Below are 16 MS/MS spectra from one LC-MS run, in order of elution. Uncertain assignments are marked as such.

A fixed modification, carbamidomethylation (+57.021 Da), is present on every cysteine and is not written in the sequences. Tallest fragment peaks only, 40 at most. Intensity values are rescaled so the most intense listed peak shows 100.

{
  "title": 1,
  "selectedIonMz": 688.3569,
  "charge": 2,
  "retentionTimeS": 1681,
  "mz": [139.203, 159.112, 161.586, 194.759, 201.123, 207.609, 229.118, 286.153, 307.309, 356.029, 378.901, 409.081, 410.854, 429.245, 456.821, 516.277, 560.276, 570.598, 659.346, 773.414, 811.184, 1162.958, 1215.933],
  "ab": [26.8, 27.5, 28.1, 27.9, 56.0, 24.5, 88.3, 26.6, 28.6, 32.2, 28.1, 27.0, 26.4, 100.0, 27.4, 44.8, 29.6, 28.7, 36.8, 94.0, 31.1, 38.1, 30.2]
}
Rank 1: VESTSVGSISPGGAK, probability 0.90
Peak annotations: y5 (429.245) | y6 (516.277) | y9 (773.414) | b2 (229.118) | a2 (201.123)

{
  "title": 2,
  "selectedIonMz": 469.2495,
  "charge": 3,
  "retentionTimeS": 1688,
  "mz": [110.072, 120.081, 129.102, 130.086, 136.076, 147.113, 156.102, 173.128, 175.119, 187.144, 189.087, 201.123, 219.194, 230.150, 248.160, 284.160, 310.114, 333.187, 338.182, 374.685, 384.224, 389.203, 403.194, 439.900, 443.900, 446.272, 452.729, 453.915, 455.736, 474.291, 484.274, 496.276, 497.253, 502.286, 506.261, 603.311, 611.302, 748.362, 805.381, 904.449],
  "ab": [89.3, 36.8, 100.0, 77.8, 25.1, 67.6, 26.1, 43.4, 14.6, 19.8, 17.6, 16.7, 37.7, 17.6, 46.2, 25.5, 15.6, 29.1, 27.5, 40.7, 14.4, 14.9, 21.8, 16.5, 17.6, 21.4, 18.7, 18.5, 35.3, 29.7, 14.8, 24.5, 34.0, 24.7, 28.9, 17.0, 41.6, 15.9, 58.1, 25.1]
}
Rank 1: RPTFRNPFNEK, probability 0.30
Peak annotations: y1 (147.113) | y6 (748.362) | y6(2+) (374.685) | y7 (904.449) | y7(2+) (452.729) | b4 (502.286) | y1-H2O (129.102) | y1-NH3 (130.086) | b3-NH3 (338.182) | b4-H2O (484.274) | imm(F) (120.081)

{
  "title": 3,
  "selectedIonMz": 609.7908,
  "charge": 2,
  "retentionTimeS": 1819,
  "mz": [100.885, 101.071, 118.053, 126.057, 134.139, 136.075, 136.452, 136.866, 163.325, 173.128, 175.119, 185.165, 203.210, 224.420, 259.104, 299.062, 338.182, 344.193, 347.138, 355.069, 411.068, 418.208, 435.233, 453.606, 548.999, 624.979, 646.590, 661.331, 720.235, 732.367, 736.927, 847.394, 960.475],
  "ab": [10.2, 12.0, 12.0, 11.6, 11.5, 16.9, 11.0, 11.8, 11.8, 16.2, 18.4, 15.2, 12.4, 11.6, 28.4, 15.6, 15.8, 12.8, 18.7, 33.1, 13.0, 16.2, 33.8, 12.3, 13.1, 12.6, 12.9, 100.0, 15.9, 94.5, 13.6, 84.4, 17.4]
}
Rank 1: GSNLDAPEPYR, probability 0.99
Peak annotations: y1 (175.119) | y2 (338.182) | y3 (435.233) | y5 (661.331) | y6 (732.367) | y7 (847.394) | y8 (960.475) | b3 (259.104) | y3-NH3 (418.208) | imm(Y) (136.075)

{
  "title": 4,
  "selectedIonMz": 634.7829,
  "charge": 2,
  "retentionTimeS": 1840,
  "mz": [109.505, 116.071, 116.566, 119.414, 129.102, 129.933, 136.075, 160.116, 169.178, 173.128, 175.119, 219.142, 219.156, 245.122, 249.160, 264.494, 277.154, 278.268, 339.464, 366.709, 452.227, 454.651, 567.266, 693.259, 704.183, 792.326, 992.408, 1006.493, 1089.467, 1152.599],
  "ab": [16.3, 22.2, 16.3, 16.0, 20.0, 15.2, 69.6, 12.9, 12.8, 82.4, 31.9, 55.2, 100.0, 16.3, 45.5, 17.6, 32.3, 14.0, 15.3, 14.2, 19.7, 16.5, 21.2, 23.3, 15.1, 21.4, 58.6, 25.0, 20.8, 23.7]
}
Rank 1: YLAEVACGDDR, probability 0.80
Peak annotations: y1 (175.119) | y6 (693.259) | y7 (792.326) | y9 (992.408) | b2 (277.154) | a2 (249.160) | imm(Y) (136.075)

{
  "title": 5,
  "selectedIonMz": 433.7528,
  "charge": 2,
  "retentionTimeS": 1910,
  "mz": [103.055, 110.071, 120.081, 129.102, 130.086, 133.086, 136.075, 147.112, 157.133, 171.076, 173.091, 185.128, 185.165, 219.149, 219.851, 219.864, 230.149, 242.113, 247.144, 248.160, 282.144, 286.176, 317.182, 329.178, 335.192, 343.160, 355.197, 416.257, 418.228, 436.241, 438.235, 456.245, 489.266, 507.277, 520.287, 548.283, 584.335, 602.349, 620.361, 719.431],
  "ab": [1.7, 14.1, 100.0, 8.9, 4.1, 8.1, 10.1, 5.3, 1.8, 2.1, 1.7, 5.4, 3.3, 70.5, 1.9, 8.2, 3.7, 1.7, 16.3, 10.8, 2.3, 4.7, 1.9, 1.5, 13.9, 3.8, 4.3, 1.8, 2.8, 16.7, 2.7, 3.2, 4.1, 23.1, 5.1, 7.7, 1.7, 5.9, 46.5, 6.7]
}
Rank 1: FVIATSTK, probability 0.99
Peak annotations: y1 (147.112) | y2 (248.160) | y3 (335.192) | y4 (436.241) | y5 (507.277) | y6 (620.361) | y7 (719.431) | b2 (247.144) | y1-H2O (129.102) | y1-NH3 (130.086) | y2-H2O (230.149) | y3-H2O (317.182) | y4-H2O (418.228) | y5-H2O (489.266) | y6-H2O (602.349) | a2 (219.149) | IA-CO internal (157.133) | AT internal (173.091) | IA internal (185.128) | IAT internal (286.176) | imm(F) (120.081)

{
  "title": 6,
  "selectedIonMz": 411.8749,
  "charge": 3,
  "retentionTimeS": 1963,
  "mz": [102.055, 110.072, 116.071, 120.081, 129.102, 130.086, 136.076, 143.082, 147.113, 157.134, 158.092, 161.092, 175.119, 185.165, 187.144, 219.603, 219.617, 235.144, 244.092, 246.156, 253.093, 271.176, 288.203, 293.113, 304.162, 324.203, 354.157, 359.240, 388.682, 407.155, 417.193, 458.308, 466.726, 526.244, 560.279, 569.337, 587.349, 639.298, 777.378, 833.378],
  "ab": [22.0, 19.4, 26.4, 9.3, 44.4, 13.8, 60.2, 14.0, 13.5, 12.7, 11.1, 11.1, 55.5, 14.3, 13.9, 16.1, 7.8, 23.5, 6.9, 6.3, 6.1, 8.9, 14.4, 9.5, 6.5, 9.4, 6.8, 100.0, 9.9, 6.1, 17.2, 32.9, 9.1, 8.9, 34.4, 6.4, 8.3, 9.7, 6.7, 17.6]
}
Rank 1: no peptide assigned

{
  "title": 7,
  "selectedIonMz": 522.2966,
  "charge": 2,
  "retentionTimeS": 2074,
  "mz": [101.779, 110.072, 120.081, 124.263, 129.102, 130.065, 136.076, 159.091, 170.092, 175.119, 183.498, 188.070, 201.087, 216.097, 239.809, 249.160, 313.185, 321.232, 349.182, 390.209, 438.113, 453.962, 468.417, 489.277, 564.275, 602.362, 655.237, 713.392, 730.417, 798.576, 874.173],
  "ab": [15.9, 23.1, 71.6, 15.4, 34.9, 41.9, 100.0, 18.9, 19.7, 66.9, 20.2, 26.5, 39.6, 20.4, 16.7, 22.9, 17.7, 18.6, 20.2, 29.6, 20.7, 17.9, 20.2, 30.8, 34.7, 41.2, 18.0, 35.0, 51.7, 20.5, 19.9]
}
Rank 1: EAIQLVNTR, probability 0.98
Peak annotations: y1 (175.119) | y3 (390.209) | y4 (489.277) | y5 (602.362) | y6 (730.417) | b2 (201.087) | y6-NH3 (713.392) | AIQ internal (313.185)

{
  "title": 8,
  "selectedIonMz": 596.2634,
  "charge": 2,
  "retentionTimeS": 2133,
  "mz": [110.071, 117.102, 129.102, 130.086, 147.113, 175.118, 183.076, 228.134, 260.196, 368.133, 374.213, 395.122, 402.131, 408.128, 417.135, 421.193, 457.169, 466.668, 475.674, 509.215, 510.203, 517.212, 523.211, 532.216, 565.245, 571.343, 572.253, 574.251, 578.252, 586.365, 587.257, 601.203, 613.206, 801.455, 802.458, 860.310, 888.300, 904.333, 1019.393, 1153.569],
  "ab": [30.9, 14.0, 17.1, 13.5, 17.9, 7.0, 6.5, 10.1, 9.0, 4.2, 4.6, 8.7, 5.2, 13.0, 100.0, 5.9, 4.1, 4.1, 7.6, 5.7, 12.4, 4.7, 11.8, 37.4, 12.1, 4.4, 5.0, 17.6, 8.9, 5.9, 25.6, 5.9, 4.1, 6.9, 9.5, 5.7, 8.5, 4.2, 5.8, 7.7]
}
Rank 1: no reliable match

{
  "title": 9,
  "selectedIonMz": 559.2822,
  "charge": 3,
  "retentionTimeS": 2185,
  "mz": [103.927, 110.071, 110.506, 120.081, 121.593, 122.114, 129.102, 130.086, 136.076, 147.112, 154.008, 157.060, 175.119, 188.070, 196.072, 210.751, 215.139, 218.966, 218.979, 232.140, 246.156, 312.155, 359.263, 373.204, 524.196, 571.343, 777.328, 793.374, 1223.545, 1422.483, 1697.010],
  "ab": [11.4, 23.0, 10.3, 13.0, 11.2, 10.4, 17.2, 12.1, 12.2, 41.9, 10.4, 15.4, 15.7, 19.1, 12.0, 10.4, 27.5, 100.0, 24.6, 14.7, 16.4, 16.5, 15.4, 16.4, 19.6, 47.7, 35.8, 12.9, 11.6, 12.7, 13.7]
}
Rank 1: unidentified

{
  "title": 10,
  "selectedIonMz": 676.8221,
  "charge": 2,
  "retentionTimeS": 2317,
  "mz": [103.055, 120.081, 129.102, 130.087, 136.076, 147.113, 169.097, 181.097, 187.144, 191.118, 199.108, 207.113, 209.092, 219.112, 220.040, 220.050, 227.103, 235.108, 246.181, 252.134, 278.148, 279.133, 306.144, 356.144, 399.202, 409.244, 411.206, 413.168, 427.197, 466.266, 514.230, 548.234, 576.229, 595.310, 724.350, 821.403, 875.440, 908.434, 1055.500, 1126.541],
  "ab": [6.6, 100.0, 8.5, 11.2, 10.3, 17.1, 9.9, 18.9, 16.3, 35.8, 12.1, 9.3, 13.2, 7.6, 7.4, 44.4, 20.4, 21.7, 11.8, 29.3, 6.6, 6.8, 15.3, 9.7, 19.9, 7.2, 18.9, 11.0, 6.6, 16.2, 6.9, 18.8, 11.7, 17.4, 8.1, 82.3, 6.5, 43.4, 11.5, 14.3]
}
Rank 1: EPAFSPEEGYVK, probability 0.99
Peak annotations: y1 (147.113) | y2 (246.181) | y3 (409.244) | y4 (466.266) | y5 (595.310) | y6 (724.350) | y7 (821.403) | y7(2+) (411.206) | y8 (908.434) | y9 (1055.500) | y10 (1126.541) | b2 (227.103) | y1-H2O (129.102) | y1-NH3 (130.087) | b2-H2O (209.092) | b4-H2O (427.197) | b5-H2O (514.230) | a2 (199.108) | PA internal (169.097) | AF-CO internal (191.118) | FS-CO internal (207.113) | AF internal (219.112) | FS internal (235.108) | AFS internal (306.144) | PEE internal (356.144) | PEEG internal (413.168) | PEEGY internal (576.229) | imm(F) (120.081) | imm(Y) (136.076)

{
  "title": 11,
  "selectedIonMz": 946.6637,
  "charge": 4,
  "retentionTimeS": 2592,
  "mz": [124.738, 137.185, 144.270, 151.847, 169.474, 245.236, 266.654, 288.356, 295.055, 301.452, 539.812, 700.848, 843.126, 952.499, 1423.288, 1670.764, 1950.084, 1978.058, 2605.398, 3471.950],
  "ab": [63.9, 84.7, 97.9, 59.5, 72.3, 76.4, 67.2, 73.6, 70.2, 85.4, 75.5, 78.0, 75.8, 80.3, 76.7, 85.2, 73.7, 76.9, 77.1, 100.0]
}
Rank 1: no peptide assigned

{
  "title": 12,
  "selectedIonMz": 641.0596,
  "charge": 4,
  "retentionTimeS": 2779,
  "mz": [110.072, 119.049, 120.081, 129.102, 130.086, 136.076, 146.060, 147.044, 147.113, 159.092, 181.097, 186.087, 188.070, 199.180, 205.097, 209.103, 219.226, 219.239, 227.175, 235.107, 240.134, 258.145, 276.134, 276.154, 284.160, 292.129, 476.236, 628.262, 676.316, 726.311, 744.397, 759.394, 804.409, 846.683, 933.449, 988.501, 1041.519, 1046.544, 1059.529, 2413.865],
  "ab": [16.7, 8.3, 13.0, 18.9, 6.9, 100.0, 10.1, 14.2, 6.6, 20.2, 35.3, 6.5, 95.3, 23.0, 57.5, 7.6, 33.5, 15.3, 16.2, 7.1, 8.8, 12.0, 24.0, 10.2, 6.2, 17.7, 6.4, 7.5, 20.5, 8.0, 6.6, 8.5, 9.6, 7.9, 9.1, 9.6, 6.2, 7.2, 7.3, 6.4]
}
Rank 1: YQDDNSLAHPNLFIEKAEAEEK, probability 0.90
Peak annotations: y1 (147.113) | y2 (276.154) | y4 (476.236) | y6 (676.316) | y7 (804.409) | y8 (933.449) | y9 (1046.544) | y13(2+) (759.394) | b2 (292.129) | b11(2+) (628.262) | y1-H2O (129.102) | y1-NH3 (130.086) | y2-H2O (258.145) | imm(H) (110.072) | imm(F) (120.081) | imm(Y) (136.076)

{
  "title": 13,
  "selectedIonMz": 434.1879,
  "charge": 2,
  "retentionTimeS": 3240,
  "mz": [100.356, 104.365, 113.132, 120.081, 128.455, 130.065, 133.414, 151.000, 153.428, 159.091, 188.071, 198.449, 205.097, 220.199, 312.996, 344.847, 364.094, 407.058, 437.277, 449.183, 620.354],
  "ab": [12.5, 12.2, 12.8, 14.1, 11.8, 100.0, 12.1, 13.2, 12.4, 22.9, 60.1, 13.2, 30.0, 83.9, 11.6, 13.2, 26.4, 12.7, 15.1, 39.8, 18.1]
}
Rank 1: none found

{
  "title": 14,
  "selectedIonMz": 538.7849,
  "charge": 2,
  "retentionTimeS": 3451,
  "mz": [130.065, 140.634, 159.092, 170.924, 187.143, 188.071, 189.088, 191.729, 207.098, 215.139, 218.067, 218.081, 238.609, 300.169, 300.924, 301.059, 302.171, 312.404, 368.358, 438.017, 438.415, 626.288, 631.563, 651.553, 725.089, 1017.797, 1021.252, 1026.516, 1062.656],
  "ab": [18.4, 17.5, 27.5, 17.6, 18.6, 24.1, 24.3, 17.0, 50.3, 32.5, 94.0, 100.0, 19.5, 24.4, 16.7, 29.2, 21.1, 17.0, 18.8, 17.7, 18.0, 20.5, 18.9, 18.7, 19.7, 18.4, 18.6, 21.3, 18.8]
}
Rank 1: none found

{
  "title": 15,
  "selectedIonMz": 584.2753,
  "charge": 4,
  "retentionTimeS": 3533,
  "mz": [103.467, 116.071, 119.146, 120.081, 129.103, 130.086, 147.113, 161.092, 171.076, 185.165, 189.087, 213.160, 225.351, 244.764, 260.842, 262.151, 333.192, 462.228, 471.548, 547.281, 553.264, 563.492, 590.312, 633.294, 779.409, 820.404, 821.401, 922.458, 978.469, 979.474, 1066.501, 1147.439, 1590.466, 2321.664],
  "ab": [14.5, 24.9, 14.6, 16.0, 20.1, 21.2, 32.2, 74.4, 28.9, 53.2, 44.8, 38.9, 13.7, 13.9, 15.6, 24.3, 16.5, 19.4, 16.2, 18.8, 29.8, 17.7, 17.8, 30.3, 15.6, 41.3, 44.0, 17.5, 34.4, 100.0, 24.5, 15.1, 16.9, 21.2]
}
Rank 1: unidentified

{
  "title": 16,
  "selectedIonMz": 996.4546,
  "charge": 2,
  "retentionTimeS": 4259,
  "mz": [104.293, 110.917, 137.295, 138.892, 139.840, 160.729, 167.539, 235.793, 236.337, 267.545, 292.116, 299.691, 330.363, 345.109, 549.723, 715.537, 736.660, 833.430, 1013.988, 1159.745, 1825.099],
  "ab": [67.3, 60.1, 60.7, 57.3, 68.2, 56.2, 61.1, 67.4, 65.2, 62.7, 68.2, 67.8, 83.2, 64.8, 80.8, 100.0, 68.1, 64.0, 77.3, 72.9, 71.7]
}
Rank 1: not identified

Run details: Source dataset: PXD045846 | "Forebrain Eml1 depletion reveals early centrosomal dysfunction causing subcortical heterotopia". This sample is of Mus musculus origin. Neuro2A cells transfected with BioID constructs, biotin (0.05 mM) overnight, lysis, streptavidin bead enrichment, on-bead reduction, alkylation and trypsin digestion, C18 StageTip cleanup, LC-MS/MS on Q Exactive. Sample conditions: strain: Neuro2A; material: cells; genotype: BioID-EML1 T243A mutant; treatment: biotin; dose: 0.05 mM; extract: streptavidin pull-down of biotinylated proteins. Digestion was done with trypsin. Acquisition details: instrument Q Exactive, fragmentation HCD.